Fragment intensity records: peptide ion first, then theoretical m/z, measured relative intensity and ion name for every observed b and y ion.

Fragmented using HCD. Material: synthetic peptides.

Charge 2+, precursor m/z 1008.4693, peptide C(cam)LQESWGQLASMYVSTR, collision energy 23
175.12|0.09 <y(1)+> / 274.12|0.17 <b(2)+> / 276.17|0.11 <y(2)+> / 363.20|0.88 <y(3)+> / 402.18|0.35 <b(3)+>
462.27|0.39 <y(4)+> / 531.22|0.43 <b(4)+> / 618.26|0.31 <b(5)+> / 625.33|0.50 <y(5)+> / 756.37|0.28 <y(6)+>
804.33|0.21 <b(6)+> / 843.40|0.80 <y(7)+> / 861.36|0.12 <b(7)+> / 871.91|0.31 <y(15)++> / 914.44|0.75 <y(8)+>
989.41|0.22 <b(8)+> / 1027.52|0.46 <y(9)+> / 1102.50|0.30 <b(9)+> / 1155.58|0.28 <y(10)+> / 1173.54|0.30 <b(10)+>
1212.60|1.00 <y(11)+> / 1260.57|0.09 <b(11)+> / 1391.61|0.09 <b(12)+> / 1398.68|0.39 <y(12)+> / 1485.72|0.26 <y(13)+>
1554.67|0.04 <b(13)+> / 1614.76|0.10 <y(14)+> / 1653.74|0.10 <b(14)+>

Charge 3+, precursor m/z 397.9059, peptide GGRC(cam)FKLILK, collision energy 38
115.05|0.07 <b(2)+> / 147.11|0.80 <y(1)+> / 260.20|0.55 <y(2)+> / 271.15|0.57 <b(3)+> / 353.68|0.15 <b(6)++>
373.28|0.12 <y(3)+> / 410.22|0.80 <b(7)++> / 431.18|0.47 <b(4)+> / 466.76|0.06 <b(8)++> / 486.36|0.10 <y(4)+>
578.25|0.63 <b(5)+> / 706.35|1.00 <b(6)+> / 819.43|0.32 <b(7)+> / 932.51|0.04 <b(8)+>

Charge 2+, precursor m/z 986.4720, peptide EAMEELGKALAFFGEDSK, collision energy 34
147.11|0.41 <y(1)+> / 201.09|0.77 <b(2)+> / 234.14|1.00 <y(2)+> / 332.13|0.41 <b(3)+> / 349.17|0.53 <y(3)+>
461.17|0.41 <b(4)+> / 535.24|0.93 <y(5)+> / 590.21|0.35 <b(5)+> / 682.30|0.96 <y(6)+> / 829.37|0.63 <y(7)+>
900.41|0.48 <y(8)+> / 959.45|0.23 <b(9)+> / 1013.49|0.42 <y(9)+> / 1084.53|0.65 <y(10)+> / 1269.65|0.44 <y(12)+>
1382.73|0.22 <y(13)+>

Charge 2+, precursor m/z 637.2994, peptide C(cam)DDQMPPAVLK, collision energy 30
147.11|0.15 <y(1)+> / 260.20|0.13 <y(2)+> / 276.06|0.21 <b(2)+> / 359.27|0.02 <y(3)+> / 391.09|0.17 <b(3)+>
430.30|0.02 <y(4)+> / 519.15|0.19 <b(4)+> / 527.36|0.09 <y(5)+> / 624.41|1.00 <y(6)+> / 650.19|0.08 <b(5)+>
755.45|0.20 <y(7)+> / 998.53|0.11 <y(9)+> / 1113.56|0.03 <y(10)+> / 1127.49|0.02 <b(10)+>

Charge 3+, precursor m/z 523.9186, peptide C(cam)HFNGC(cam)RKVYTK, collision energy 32
147.11|0.42 <y(1)+> / 248.16|0.16 <y(2)+> / 298.10|0.74 <b(2)+> / 411.22|0.19 <y(3)+> / 506.27|0.16 <y(8)++>
563.30|0.20 <y(9)++> / 580.27|0.24 <b(9)++> / 636.83|1.00 <y(10)++> / 661.80|0.17 <b(10)++> / 705.36|0.29 <y(11)++>
712.32|0.19 <b(11)++>

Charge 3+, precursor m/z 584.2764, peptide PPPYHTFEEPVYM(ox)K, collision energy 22
147.11|0.09 <y(1)+> / 195.11|0.11 <b(2)+> / 294.15|0.08 <y(2)+> / 296.65|0.17 <b(5)++> / 327.17|0.30 <y(5)++>
347.17|0.41 <b(6)++> / 391.69|0.03 <y(6)++> / 420.71|0.29 <b(7)++> / 455.23|0.06 <b(4)+> / 457.21|0.13 <y(3)+>
485.23|0.43 <b(8)++> / 529.75|0.04 <y(8)++> / 549.75|1.00 <b(9)++> / 556.28|0.09 <y(4)+> / 580.27|0.32 <y(9)++>
592.29|0.25 <b(5)+> / 598.27|0.16 <b(10)++> / 647.81|0.13 <b(11)++> / 648.80|0.10 <y(10)++> / 653.33|0.66 <y(5)+>
693.34|0.07 <b(6)+> / 729.34|0.08 <b(12)++> / 730.33|0.10 <y(11)++> / 778.86|0.50 <y(12)++> / 782.38|0.20 <y(6)+>
802.86|0.08 <b(13)++> / 827.38|0.71 <y(13)++> / 911.42|0.26 <y(7)+> / 1058.49|0.18 <y(8)+> / 1098.49|0.10 <b(9)+>
1159.53|0.05 <y(9)+>

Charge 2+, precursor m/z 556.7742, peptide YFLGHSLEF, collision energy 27
166.09|1.00 <y(1)+> / 295.13|0.08 <y(2)+> / 309.66|0.01 <b(5)++> / 311.14|0.62 <b(2)+> / 353.17|0.02 <b(6)++>
401.71|0.02 <y(7)++> / 408.21|0.01 <y(3)+> / 409.71|0.02 <b(7)++> / 424.22|0.03 <b(3)+> / 474.23|0.12 <b(8)++>
475.24|0.02 <y(8)++> / 495.24|0.01 <y(4)+> / 618.30|0.08 <b(5)+> / 632.30|0.09 <y(5)+> / 689.33|0.23 <y(6)+>
705.34|0.10 <b(6)+> / 802.41|0.74 <y(7)+> / 818.42|0.18 <b(7)+> / 947.46|0.51 <b(8)+> / 949.48|0.20 <y(8)+>

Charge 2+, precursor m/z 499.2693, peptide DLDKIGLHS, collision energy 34
106.05|0.47 <y(1)+> / 229.12|0.65 <b(2)+> / 243.11|1.00 <y(2)+> / 327.70|0.18 <y(6)++> / 344.15|0.14 <b(3)+>
356.19|0.12 <y(3)+> / 385.21|0.26 <y(7)++> / 413.21|0.71 <y(4)+> / 441.76|0.30 <y(8)++> / 446.75|0.32 <b(8)++>
472.24|0.08 <b(4)+> / 526.30|0.68 <y(5)+> / 585.32|0.26 <b(5)+> / 642.35|0.29 <b(6)+> / 654.39|0.42 <y(6)+>
755.43|0.37 <b(7)+> / 769.42|0.88 <y(7)+>

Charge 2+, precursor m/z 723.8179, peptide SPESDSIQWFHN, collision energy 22
133.06|0.06 <y(1)+> / 185.09|0.37 <b(2)+> / 270.12|0.58 <y(2)+> / 314.13|0.66 <b(3)+> / 401.17|0.31 <b(4)+>
417.19|0.52 <y(3)+> / 516.19|0.48 <b(5)+> / 603.27|0.95 <y(4)+> / 631.78|0.20 <y(10)++> / 657.79|0.68 <b(11)++>
680.30|0.87 <y(11)++> / 716.31|0.39 <b(7)+> / 731.33|1.00 <y(5)+> / 844.37|0.76 <b(8)+> / 931.44|0.56 <y(7)+>
1030.45|0.19 <b(9)+> / 1046.47|0.43 <y(8)+> / 1133.50|0.91 <y(9)+> / 1177.52|0.28 <b(10)+> / 1262.54|0.46 <y(10)+>

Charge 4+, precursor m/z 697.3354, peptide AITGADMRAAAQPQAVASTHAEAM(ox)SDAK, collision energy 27
147.11|0.04 <y(1)+> / 185.13|0.36 <b(2)+> / 218.15|0.16 <y(2)+> / 286.18|0.10 <b(3)+> / 333.18|0.01 <y(3)+>
343.20|0.01 <b(4)+> / 414.23|0.01 <b(5)+> / 420.21|0.03 <y(4)+> / 479.74|0.01 <b(10)++> / 488.21|0.04 <y(9)++>
515.26|0.02 <b(11)++> / 538.74|0.03 <y(10)++> / 543.92|0.36 <y(16)+++> / 579.29|0.03 <b(12)++> / 582.25|0.03 <y(11)++>
617.77|0.07 <y(12)++> / 638.28|0.03 <y(6)+> / 667.31|0.08 <y(13)++> / 702.82|0.15 <y(14)++> / 727.36|0.02 <b(15)++>
753.36|0.13 <y(22)+++> / 766.85|0.05 <y(15)++> / 791.70|0.05 <y(23)+++> / 815.38|0.56 <y(16)++> / 815.38|0.56 <y(24)+++>
834.39|0.25 <y(25)+++> / 838.36|0.07 <y(8)+> / 868.07|1.00 <y(26)+++> / 887.44|0.02 <b(9)+> / 958.48|0.02 <b(10)+>
975.42|0.05 <y(9)+> / 1029.51|0.04 <b(11)+> / 1157.57|0.08 <b(12)+> / 1163.50|0.03 <y(11)+> / 1234.54|0.05 <y(12)+>
1404.64|0.01 <y(14)+>